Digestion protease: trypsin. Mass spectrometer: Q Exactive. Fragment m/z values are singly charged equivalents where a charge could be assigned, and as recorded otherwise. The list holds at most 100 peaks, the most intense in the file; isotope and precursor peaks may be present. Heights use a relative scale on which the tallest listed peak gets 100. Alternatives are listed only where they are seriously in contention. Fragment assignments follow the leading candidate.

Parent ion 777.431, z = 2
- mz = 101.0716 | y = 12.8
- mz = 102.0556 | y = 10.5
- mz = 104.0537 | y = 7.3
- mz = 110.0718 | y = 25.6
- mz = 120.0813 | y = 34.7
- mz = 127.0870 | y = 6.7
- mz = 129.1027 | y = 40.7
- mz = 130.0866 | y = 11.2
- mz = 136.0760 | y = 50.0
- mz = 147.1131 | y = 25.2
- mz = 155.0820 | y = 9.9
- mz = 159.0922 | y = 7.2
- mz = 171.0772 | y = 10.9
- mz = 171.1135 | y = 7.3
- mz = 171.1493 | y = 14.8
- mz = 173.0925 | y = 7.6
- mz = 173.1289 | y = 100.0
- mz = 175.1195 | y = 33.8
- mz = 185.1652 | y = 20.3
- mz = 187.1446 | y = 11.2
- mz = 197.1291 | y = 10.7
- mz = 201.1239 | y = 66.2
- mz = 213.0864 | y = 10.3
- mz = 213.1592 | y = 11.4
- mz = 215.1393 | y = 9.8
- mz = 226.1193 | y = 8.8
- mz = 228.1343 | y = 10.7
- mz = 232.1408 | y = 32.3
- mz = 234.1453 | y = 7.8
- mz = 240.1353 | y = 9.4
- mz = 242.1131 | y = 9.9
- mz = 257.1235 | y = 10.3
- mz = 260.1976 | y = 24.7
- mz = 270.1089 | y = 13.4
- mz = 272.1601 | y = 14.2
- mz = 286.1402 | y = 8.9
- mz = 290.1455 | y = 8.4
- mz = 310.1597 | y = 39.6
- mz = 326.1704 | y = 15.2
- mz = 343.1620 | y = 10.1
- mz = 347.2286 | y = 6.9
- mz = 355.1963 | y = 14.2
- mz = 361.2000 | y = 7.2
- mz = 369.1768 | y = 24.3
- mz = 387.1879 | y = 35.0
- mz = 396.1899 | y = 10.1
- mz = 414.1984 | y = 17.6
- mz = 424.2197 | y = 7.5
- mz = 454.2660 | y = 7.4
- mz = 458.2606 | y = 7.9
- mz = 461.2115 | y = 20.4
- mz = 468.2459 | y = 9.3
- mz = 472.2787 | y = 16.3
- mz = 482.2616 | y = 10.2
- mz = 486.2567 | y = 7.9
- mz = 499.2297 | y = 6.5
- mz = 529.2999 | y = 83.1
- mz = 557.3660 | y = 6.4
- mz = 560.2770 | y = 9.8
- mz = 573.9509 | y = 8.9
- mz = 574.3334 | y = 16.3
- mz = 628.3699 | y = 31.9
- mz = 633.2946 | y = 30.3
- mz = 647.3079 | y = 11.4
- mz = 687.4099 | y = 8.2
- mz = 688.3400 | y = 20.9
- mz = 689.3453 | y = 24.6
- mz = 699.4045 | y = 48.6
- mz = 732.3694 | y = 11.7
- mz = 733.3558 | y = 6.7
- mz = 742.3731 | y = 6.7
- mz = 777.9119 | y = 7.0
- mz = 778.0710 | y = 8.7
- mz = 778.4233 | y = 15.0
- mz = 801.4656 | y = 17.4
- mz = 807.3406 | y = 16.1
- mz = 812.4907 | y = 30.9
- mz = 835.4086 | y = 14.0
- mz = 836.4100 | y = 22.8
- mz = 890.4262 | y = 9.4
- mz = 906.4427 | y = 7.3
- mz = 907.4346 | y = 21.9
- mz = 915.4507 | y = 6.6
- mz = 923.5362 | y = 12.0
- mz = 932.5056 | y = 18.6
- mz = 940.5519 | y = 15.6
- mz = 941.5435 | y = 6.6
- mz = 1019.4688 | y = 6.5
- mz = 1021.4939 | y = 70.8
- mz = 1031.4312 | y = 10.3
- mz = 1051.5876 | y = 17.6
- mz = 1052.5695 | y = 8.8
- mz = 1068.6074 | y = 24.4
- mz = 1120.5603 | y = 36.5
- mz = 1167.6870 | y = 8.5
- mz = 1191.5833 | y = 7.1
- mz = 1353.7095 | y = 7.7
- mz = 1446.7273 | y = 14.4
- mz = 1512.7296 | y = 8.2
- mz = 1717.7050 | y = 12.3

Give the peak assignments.
y1: 147.1131
y2: 260.1976
y4: 472.2787
y5: 529.2999
y6: 628.3699
y7: 699.4045
y8: 812.4907
y9: 940.5519
y10: 1068.6074
b2: 201.1239
b3: 272.1601
b4: 387.1879
b5: 486.2567
b7: 742.3731
y1-H2O: 129.1027
y1-NH3: 130.0866
y4-H2O: 454.2660
y10-NH3: 1051.5876
b4-H2O: 369.1768
b5-H2O: 468.2459
a2: 173.1289
a5: 458.2606
int(AVG): 228.1343
int(GPD): 270.1089
int(ADV): 286.1402
int(PDI): 326.1704
int(DVQ): 343.1620
int(ADVQ): 414.1984
Imm-Q: 101.0716

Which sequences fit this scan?
SIADVQQIAVGPDIK
Confidence in the match: 0.99